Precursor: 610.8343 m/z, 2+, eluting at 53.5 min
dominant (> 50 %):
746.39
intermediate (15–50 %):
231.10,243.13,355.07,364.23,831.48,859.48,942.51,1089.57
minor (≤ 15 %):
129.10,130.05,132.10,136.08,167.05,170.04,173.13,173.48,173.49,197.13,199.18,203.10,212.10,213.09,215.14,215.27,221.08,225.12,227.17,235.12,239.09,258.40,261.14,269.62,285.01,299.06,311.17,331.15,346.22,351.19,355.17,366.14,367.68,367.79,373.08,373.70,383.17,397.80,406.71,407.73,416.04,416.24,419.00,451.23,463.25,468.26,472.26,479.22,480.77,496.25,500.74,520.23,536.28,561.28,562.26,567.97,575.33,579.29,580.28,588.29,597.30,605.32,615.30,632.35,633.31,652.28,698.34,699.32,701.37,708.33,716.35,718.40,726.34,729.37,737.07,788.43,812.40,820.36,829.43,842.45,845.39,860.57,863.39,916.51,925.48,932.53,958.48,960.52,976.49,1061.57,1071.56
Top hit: ILHPNGNITEL
Probability correct: 99%
Modified residues: none
Formula: C54H89N15O17
Share of listed intensity explained: 68%
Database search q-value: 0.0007
Protein: Staphylococcal nuclease domain-containing protein 1 (SND1, Q7KZF4)
Position in protein: 277-287
Protein's organism: Homo sapiens
Observed mass: 1219.654 Da
Residues whose order the peaks leave open: P4-N5
Annotation: 132.10 = y_1 | 197.13 = internal IT-H2O | 199.18 = a_2 | 203.10 = internal TE-CO | 212.10 = internal PN | 213.09 = internal TE-H2O | 215.14 = internal IT | 227.17 = b_2 | 231.10 = internal TE | 235.12 = internal HP | 243.13 = y_2-H2O | 261.14 = y_2 | 346.22 = b_3-H2O | 364.23 = b_3 | 373.70 = b_7++ | 383.17 = internal PNGN | 480.77 = b_9++ | 496.25 = internal PNGNI | 536.28 = b_10-H2O++ | 575.33 = b_5 | 597.30 = internal PNGNIT | 632.35 = b_6 | 718.40 = a_7 | 729.37 = b_7-NH3 | 746.39 = b_7 | 831.48 = a_8 | 842.45 = b_8-NH3 | 859.48 = b_8 | 932.53 = a_9 | 942.51 = b_9-H2O | 960.52 = b_9 | 976.49 = y_9-H2O | 1061.57 = a_10 | 1071.56 = b_10-H2O | 1089.57 = b_10

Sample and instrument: The biological source of the sample is Homo sapiens. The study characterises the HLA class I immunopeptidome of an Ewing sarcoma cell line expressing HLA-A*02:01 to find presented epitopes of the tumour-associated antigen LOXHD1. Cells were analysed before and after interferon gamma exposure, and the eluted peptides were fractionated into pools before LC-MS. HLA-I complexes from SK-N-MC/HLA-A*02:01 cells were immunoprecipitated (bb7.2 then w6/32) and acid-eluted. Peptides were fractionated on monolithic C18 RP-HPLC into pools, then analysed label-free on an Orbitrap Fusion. The sample: run type: fraction series; strain: SK-N-MC expressing HLA-A*02:01; material: cells; health: Ewing sarcoma; treatment: untreated; extract: HLA class I peptides (bb7.2 immunoprecipitation); fraction: 9. The peptides were analyzed without enzymatic digestion. The mass spectrometer used for acquisition was Orbitrap Fusion.